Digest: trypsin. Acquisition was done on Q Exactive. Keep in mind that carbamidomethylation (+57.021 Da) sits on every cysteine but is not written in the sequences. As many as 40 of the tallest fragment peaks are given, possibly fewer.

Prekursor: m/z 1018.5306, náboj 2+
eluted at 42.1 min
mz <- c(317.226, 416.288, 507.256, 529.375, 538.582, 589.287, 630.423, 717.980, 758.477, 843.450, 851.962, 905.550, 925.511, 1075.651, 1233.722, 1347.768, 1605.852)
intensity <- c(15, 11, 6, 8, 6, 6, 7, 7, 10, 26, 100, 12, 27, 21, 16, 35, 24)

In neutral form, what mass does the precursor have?
Mass (neutral) 2035.047 Da, computed as (m/z − 1.00728) × 2.

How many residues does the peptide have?
The peptide has 20 residues.

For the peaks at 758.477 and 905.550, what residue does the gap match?
Here the gap is 147.073, a match for phenylalanine (F) with its residue mass of 147.068.

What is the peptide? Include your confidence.
ADFPGSNNGTGLFQTIVGLK (almost certain, 99%)

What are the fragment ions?
416.29 (y4); 529.38 (y5); 630.42 (y6); 758.48 (y7); 843.45 (y17-NH3 2+); 851.96 (y17 2+); 905.55 (y8); 925.51 (y18 2+); 1075.65 (y10); 1233.72 (y12); 1347.77 (y13); 1605.85 (y16)

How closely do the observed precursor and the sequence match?
The error is +4.5 ppm, given a calculated m/z of 1018.5260.

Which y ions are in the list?
y4, y5, y6, y7, y8, y10, y12, y13, y16, y17 and y18.

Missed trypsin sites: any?
No missed cleavages.